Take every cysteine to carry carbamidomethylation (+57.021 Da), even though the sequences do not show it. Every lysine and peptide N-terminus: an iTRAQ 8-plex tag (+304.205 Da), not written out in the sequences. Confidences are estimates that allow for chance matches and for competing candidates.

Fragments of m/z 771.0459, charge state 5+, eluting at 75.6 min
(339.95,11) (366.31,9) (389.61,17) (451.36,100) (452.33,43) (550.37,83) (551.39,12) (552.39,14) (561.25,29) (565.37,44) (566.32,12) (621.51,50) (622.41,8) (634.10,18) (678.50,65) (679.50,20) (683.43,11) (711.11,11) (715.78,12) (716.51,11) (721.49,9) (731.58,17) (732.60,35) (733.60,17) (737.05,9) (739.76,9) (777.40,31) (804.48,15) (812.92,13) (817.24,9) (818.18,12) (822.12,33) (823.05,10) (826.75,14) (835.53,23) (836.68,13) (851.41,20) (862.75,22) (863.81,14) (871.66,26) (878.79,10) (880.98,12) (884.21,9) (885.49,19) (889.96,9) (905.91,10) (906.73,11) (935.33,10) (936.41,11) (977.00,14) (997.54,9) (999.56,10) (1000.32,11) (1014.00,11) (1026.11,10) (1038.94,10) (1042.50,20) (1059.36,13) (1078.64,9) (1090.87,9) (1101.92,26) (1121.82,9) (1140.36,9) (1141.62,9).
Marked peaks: 451.36 -> y1 +K, 550.37 -> y2 +V, 621.51 -> y3 +A, 835.53 -> y9(2+), 999.56 -> y12(2+) +QTV, 565.37 -> b2 +FI, 678.50 -> b3 +L, 551.39 -> y2 M+1, 566.32 -> b2 M+1, 622.41 -> y3 M+1, 679.50 -> b3 M+1
Assignment: FILVENTYEEVVLQTVM[+15.9949]KDILQAVK
Certainty: 99%
Alternative assignments: none in contention
Elemental formula: C155[13C]21H292N39[15N]3O50S | Precursor mass error: -0.1 ppm | Bond coverage: 7 of 24 | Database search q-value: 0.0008 | Neutral mass: 3850.193 Da | Residues whose order the peaks leave open: F1-I2, V4-L13, Q14-V16, M17-Q22

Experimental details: Organism of origin: Rattus rattus. Sample conditions: material: INS-1E insulinoma cells; strain: INS-1E. Protein digestion was performed with trypsin. The peptide ions were fragmented by CID; the mass spectrometer was LTQ Orbitrap Velos. The fragment scans are low resolution (about ±0.5 m/z).